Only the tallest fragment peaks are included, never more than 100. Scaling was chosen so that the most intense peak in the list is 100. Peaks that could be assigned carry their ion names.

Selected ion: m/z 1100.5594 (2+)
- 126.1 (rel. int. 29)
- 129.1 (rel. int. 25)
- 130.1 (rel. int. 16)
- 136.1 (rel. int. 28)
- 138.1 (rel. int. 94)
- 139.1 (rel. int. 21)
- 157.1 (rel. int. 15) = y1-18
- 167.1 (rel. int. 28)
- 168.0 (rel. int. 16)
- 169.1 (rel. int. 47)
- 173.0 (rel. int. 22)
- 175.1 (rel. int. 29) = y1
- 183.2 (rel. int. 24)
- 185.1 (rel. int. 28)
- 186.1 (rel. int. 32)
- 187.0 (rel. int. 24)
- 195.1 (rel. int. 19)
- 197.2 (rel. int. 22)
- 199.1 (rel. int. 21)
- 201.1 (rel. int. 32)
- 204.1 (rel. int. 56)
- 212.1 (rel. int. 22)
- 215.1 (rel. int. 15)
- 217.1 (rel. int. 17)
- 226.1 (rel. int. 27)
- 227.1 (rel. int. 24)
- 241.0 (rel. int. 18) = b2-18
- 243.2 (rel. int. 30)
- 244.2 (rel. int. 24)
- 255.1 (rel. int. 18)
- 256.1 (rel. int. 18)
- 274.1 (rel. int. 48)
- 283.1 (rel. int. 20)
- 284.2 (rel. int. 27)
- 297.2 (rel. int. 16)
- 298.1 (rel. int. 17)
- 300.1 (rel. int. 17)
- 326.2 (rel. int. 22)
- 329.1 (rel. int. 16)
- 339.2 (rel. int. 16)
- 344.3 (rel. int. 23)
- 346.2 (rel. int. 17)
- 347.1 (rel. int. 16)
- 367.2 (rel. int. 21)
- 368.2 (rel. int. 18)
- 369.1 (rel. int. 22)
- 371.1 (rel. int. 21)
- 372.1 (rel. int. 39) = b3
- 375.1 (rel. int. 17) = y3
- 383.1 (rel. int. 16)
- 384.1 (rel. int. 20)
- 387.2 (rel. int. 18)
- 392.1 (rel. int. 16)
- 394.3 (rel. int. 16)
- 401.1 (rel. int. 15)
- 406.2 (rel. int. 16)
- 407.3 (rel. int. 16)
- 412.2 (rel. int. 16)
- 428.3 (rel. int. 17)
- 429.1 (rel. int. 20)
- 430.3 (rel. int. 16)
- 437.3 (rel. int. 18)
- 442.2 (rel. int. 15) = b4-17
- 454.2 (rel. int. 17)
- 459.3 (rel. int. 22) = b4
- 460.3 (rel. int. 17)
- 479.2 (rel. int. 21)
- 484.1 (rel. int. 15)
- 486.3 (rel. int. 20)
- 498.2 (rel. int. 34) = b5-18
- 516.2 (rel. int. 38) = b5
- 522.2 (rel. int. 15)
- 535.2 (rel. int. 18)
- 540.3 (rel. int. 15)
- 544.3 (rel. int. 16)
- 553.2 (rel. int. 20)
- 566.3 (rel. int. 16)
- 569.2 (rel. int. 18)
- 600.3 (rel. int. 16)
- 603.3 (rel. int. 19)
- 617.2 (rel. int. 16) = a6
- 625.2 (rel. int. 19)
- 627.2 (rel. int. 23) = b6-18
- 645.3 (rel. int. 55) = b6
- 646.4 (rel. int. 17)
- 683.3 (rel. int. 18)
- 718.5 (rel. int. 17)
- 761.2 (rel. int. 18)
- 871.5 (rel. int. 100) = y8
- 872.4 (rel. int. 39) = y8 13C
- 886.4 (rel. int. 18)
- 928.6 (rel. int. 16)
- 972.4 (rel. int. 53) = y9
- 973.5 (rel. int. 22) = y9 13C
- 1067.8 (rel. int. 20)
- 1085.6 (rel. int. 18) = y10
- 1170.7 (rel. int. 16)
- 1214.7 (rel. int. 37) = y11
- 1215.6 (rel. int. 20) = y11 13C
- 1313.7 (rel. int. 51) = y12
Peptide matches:
1. [Ammonia-loss]-QFLSGELEVELTPQGTLAER - 99%
Chemical formula: C97H154N24O34
Theoretical neutral mass: 2199.1059 Da
Mass error: -0.8 ppm
Intensity explained: 28%
Backbone bonds with an ion: 11 of 19
Taxon: Mus musculus
Observed mass: 2199.104 Da
Order not shown by the fragments: Q1-L3, L7-E8, P13-L17, A18-E19

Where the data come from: Biological source: Mus musculus. The data come from Orbitrap Fusion Lumos. The fragment scans are low resolution (about ±0.5 m/z).